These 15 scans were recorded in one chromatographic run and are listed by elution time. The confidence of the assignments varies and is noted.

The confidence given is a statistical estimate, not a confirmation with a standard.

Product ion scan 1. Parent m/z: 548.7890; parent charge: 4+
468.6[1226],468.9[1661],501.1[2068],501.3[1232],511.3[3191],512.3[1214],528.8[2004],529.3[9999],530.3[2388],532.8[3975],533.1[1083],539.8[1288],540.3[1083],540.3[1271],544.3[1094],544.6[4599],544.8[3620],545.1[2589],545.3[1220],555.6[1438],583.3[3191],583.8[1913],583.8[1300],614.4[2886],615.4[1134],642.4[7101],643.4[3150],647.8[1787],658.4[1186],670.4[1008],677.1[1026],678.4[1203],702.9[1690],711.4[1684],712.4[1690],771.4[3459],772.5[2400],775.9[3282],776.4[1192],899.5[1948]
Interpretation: RVVSSIEQKTEGAEKKQQM[+15.9949] (confidence 0.99)
PTMs: oxidation on M19 | Error: +0.1 ppm | Intensity explained: 54% | Neutral mass: 2191.127 Da | Termini: one end was not made by the enzyme
Assignments:
* 529.3 = b5+
* 642.4 = b6+
* 544.6 = precursor-H2O++++
* 532.8 = y9++
* 771.4 = b7+
* 775.9 = y13++
* 511.3 = b5-H2O+
* 583.3 = y10++
* 643.4 = b6+ iso1
* 530.3 = b5+ iso1
* 899.5 = b8+
* 711.4 = y12++
* 512.3 = b5-H2O+ iso1
* 678.4 = y5+

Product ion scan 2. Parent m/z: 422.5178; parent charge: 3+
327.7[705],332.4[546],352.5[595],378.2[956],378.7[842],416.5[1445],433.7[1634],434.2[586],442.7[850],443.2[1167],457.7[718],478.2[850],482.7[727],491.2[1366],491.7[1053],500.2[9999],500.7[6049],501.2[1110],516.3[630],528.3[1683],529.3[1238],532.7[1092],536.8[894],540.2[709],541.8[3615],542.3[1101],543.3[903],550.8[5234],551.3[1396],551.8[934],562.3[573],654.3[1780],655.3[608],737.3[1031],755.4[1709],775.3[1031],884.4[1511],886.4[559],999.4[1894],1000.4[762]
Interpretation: SHRSGETEDTF (confidence 0.99)
PTMs: none | Error: -0.3 ppm | Intensity explained: 57% | Neutral mass: 1264.532 Da | Termini: one end was not made by the enzyme
Assignments:
* 500.2 = b9++
* 550.8 = b10++
* 541.8 = b10-H2O++
* 999.4 = b9+
* 654.3 = b6+
* 755.4 = b7+
* 433.7 = b8-H2O++
* 884.4 = b8+
* 416.5 = precursor-H2O+++
* 491.2 = b9-H2O++
* 737.3 = b7-H2O+
* 378.2 = b7++
* 442.7 = b8++
* 1000.4 = b9+ iso1
* 327.7 = b6++
* 655.3 = b6+ iso1

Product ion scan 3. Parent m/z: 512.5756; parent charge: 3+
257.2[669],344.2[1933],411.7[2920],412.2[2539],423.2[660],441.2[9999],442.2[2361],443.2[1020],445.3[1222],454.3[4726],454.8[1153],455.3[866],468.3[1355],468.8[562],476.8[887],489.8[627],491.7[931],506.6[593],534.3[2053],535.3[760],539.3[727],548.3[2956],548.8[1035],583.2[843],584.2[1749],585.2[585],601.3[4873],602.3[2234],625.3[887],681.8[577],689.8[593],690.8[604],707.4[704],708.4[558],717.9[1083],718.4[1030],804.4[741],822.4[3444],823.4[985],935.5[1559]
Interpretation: TGKKYEDIC[+57.0215]PSTH (confidence 0.99)
PTMs: carbamidomethylation on C9 | Error: -2.4 ppm | Intensity explained: 65% | Neutral mass: 1534.705 Da | Termini: one end was not made by the enzyme
Assignments:
* 441.2 = y4+
* 601.3 = y5+
* 822.4 = b7+
* 548.3 = b9++
* 411.7 = b7++
* 442.2 = y4+ iso1
* 602.3 = y5+ iso1
* 344.2 = y3+
* 935.5 = b8+
* 468.3 = b8++
* 717.9 = y12++
* 823.4 = b7+ iso1
* 625.3 = y10++
* 583.2 = y5-H2O+
* 804.4 = b7-H2O+
* 539.3 = b9-H2O++
* 707.4 = b6+
* 257.2 = y2+
* 423.2 = y4-H2O+
* 690.8 = b12++
* 506.6 = precursor-H2O+++
* 681.8 = b12-H2O++

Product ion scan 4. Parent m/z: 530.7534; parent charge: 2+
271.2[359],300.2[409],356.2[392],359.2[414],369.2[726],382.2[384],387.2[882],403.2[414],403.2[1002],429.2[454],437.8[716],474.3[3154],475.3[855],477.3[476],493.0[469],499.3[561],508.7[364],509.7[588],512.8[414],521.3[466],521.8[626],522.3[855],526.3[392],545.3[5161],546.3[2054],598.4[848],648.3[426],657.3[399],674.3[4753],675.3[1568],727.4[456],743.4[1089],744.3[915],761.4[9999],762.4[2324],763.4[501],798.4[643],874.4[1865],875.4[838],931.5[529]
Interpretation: ADLSEAANRN (confidence 0.99)
PTMs: none | Error: -2.1 ppm | Intensity explained: 79% | Neutral mass: 1059.492 Da | Termini: one end was not made by the enzyme
Assignments:
* 761.4 = y7+
* 545.3 = y5+
* 674.3 = y6+
* 474.3 = y4+
* 762.4 = y7+ iso1
* 546.3 = y5+ iso1
* 874.4 = y8+
* 675.3 = y6+ iso1
* 743.4 = y7-H2O+
* 403.2 = y3+
* 387.2 = b4+
* 475.3 = y4+ iso1
* 875.4 = y8+ iso1
* 369.2 = b4-H2O+
* 437.8 = y8++
* 521.8 = precursor-H2O++
* 359.2 = a4+
* 300.2 = b3+
* 657.3 = y6-NH3+
* 271.2 = y2-H2O+

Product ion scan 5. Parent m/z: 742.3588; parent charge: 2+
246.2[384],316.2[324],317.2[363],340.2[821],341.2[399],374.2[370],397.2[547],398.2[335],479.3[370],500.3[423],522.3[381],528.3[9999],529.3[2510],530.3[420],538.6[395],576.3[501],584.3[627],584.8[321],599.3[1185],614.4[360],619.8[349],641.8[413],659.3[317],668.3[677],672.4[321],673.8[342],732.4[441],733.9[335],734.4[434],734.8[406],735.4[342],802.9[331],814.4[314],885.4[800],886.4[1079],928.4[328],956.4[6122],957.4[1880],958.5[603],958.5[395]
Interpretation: AEAREQEAAPGGAGGL (confidence 0.90)
PTMs: none | Error: -2.2 ppm | Intensity explained: 60% | Neutral mass: 1482.703 Da | Termini: one end was not made by the enzyme
Assignments:
* 528.3 = y7+
* 956.4 = b9+
* 957.4 = b9+ iso1
* 599.3 = y8+
* 885.4 = b8+
* 668.3 = b6-NH3+
* 246.2 = y3+
* 374.2 = y5+
* 317.2 = y4+
* 928.4 = a9+
* 814.4 = b7+

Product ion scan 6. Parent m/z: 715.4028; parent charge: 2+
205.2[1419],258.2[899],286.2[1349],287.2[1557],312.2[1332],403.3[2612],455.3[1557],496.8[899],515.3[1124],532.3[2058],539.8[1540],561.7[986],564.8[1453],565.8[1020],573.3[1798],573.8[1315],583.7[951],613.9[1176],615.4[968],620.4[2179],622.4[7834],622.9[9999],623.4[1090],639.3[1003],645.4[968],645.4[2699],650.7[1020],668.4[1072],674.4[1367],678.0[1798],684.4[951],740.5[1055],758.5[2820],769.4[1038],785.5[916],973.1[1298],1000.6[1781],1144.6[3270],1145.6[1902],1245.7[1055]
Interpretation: SVVGSNQLIEAKGK (confidence 0.99)
PTMs: none | Error: -1.8 ppm | Intensity explained: 41% | Neutral mass: 1428.791 Da | Termini: one end was not made by the enzyme
Assignments:
* 622.4 = y12++
* 1144.6 = y11+
* 758.5 = y7+
* 645.4 = y6+
* 403.3 = y4+
* 532.3 = y5+
* 1145.6 = y11+ iso1
* 1000.6 = y9+
* 286.2 = b3+
* 515.3 = y5-NH3+
* 740.5 = y7-H2O+
* 785.5 = b8+
* 258.2 = a3+

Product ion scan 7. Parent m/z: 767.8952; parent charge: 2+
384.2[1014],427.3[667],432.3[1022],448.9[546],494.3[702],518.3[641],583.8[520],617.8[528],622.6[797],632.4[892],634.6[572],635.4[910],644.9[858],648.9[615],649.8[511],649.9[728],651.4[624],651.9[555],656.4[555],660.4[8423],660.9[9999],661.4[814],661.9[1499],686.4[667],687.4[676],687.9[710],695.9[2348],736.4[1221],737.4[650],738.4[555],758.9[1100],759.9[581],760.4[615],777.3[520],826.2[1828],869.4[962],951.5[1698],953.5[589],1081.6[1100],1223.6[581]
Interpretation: SGAPAAESKEIVRGY (confidence 0.99)
PTMs: none | Error: -1.9 ppm | Intensity explained: 35% | Neutral mass: 1533.776 Da | Termini: one end was not made by the enzyme
Assignments:
* 660.4 = y12++
* 695.9 = y13++
* 951.5 = y8+
* 736.4 = y6+
* 758.9 = precursor-H2O++
* 384.2 = b5+
* 494.3 = y4+
* 427.3 = a6+
* 737.4 = y6+ iso1

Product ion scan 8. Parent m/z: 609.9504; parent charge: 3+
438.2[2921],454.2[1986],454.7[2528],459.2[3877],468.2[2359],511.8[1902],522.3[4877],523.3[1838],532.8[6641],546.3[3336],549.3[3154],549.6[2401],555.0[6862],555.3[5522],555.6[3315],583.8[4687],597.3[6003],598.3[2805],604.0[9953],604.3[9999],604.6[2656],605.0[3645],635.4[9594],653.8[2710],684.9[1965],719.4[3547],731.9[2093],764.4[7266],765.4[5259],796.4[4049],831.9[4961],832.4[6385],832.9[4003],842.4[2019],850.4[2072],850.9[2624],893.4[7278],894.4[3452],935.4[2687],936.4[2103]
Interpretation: KMKDTDSEEEIREAF (confidence 0.99)
PTMs: none | Error: -3.4 ppm | Intensity explained: 49% | Neutral mass: 1826.829 Da | Termini: one end was not made by the enzyme
Assignments:
* 635.4 = y5+
* 893.4 = y7+
* 764.4 = y6+
* 532.8 = b9++
* 597.3 = b10++
* 555.3 = y9++
* 831.9 = b14++
* 522.3 = y4+
* 796.4 = b13++
* 719.4 = b6+
* 894.4 = y7+ iso1
* 438.2 = y7-H2O++
* 653.8 = b11++
* 935.4 = b8+
* 468.2 = b8++
* 731.9 = b12++
* 850.4 = y14++
* 511.8 = y8++
* 523.3 = y4+ iso1

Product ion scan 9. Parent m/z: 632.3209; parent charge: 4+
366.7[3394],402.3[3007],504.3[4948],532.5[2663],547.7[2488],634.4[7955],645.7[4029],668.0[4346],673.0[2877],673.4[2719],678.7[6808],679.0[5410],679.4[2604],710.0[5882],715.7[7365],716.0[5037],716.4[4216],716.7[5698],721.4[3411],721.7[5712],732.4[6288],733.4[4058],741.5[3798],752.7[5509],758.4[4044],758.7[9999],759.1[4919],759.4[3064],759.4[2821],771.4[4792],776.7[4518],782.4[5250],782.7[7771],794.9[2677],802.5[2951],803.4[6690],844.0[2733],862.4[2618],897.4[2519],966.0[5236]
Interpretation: RYLAEVAAGDDKKGIVDQSQQAY at M+1 (confidence 0.95)
PTMs: none | Intensity explained: 24% | Neutral mass: 2525.254 Da (M+1 peak)
Assignments:
* 803.4 = b7+
* 732.4 = b6+
* 966.0 = b18++
* 504.3 = b4+
* 645.7 = b12++
* 366.7 = b6++
* 402.3 = b7++
* 673.0 = b19+++
* 844.0 = b16++
* 532.5 = y14+++
* 897.4 = y17++

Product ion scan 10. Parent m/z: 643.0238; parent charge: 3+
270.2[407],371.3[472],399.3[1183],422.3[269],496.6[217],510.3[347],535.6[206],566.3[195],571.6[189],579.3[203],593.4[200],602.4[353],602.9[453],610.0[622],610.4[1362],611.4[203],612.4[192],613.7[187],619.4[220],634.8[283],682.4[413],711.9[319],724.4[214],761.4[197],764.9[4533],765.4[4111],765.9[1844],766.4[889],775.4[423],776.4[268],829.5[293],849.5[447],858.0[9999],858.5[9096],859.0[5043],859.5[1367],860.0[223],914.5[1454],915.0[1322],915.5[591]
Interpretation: VIGEPIDERGPIKTKQF (confidence 0.99)
PTMs: none | Error: -4.1 ppm | Intensity explained: 40% | Neutral mass: 1926.050 Da | Termini: one end was not made by the enzyme
Assignments:
* 858.0 = y15++
* 764.9 = y13++
* 914.5 = y16++
* 610.4 = y16+++
* 399.3 = b4+
* 371.3 = a4+
* 270.2 = b3+
* 602.4 = y10++
* 829.5 = y14++
* 422.3 = y3+
* 724.4 = b7+

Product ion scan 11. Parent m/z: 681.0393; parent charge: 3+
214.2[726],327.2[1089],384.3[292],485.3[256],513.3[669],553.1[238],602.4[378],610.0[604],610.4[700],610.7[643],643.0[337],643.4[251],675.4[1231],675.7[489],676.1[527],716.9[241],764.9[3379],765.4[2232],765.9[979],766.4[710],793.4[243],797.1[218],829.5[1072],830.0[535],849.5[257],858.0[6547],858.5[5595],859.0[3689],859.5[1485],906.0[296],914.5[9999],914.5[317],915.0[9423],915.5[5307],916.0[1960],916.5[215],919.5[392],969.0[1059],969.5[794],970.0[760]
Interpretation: NVIGEPIDERGPIKTKQF (confidence 0.90)
PTMs: none | Error: -2.1 ppm | Intensity explained: 40% | Neutral mass: 2040.096 Da | Termini: one end was not made by the enzyme
Assignments:
* 914.5 = y16++
* 858.0 = y15++
* 764.9 = y13++
* 675.4 = precursor-H2O+++
* 327.2 = b3+
* 829.5 = y14++
* 214.2 = b2+
* 610.4 = b6+
* 513.3 = b5+
* 602.4 = y10++
* 384.3 = b4+
* 485.3 = a5+

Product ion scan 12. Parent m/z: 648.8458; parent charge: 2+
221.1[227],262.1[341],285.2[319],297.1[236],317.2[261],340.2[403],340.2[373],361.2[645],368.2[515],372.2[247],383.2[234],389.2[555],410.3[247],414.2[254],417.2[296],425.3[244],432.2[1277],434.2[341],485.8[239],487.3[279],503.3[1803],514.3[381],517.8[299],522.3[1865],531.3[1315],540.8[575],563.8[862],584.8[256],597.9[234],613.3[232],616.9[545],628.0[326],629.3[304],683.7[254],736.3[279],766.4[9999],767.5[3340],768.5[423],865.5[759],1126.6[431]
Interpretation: AVNM[+15.9949]VPFPRLH (confidence 0.99)
PTMs: oxidation on M4 | Error: -2.9 ppm | Intensity explained: 72% | Neutral mass: 1295.677 Da | Termini: one end was not made by the enzyme
Assignments:
* 766.4 = y6+
* 767.5 = y6+ iso1
* 522.3 = y4+
* 503.3 = a5+
* 531.3 = b5+
* 432.2 = b4+
* 563.8 = y9++
* 865.5 = y7+
* 1126.6 = y9+
* 514.3 = b5-NH3+
* 285.2 = b3+
* 414.2 = b4-H2O+
* 425.3 = y3+
* 613.3 = y10++

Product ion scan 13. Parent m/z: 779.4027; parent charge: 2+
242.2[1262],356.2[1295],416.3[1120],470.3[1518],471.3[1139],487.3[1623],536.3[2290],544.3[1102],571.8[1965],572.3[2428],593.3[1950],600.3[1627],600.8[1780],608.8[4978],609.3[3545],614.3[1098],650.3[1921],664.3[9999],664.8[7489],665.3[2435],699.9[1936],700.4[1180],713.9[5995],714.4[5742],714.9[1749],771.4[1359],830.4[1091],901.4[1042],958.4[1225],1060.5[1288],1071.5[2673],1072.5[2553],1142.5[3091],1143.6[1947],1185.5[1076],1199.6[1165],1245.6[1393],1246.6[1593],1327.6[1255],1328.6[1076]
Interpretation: AAVAGEDGRMIAGQVL (confidence 0.98)
PTMs: none | Error: -4.6 ppm | Intensity explained: 46% | Neutral mass: 1556.791 Da | Termini: one end was not made by the enzyme
Assignments:
* 664.3 = b14++
* 713.9 = b15++
* 1142.5 = b12+
* 1071.5 = b11+
* 536.3 = b11++
* 571.8 = b12++
* 1143.6 = b12+ iso1
* 600.3 = y6+
* 487.3 = y5+
* 470.3 = y5-NH3+
* 1245.6 = y12+
* 242.2 = b3+
* 1327.6 = b14+
* 958.4 = b10+
* 1199.6 = b13+
* 416.3 = y4+
* 614.3 = b7+
* 1328.6 = b14+ iso1

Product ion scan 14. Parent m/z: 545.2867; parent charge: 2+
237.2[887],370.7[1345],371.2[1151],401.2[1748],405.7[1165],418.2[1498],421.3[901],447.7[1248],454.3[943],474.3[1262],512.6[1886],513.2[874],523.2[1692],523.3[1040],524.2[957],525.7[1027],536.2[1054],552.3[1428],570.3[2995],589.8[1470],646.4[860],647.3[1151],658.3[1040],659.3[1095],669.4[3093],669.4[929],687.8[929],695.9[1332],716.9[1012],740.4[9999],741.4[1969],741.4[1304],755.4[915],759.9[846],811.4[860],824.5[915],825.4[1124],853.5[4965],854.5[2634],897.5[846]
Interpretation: RSNDPVAIAF (confidence 0.75)
Neutral mass: 1088.559 Da
Assignments:
* 740.4 = b7+
* 853.5 = b8+
* 669.4 = b6+
* 570.3 = b5+
* 854.5 = b8+ iso1
* 741.4 = b7+ iso1
* 552.3 = b5-H2O+
* 536.2 = precursor-H2O++
* 421.3 = y4+
* 237.2 = y2+

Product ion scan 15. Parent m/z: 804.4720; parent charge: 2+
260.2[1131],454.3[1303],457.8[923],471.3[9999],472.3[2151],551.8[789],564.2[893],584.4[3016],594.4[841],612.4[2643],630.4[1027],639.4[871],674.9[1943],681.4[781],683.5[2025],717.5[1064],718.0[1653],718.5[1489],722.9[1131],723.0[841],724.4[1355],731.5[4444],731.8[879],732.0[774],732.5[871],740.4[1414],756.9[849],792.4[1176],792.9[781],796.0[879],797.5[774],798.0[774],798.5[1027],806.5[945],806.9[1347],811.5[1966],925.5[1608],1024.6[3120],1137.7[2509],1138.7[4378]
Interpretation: LGKVTIAQGGVLPNIQ (confidence 0.99)
PTMs: none | Error: -7.0 ppm | Intensity explained: 60% | Neutral mass: 1606.929 Da | Termini: one end was not made by the enzyme
Assignments:
* 471.3 = y4+
* 731.5 = b15++
* 1024.6 = b11+
* 584.4 = y5+
* 612.4 = b6+
* 1137.7 = b12+
* 472.3 = y4+ iso1
* 683.5 = y6+ or b7+
* 811.5 = b8+
* 674.9 = b14++
* 925.5 = y9+
* 740.4 = y7+
* 454.3 = y4-NH3+
* 260.2 = y2+
* 594.4 = b6-H2O+
* 797.5 = y8+

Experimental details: The material is from Homo sapiens. Proteogenomic atlas of the healthy human neural retina, combining long-read RNA sequencing, whole-genome sequencing and shotgun proteomics to find novel transcript and protein isoforms. Neural retina from three donors without visual impairment was digested with several proteases to maximise coverage and searched against a custom database of predicted novel open reading frames. The sample: material: neural retina; clinical group: healthy (no visual impairment). Proteolysis was carried out with chymotrypsin. Mass spectrometer used: timsTOF Pro 2. Expect fragment mass errors of up to 0.5 m/z.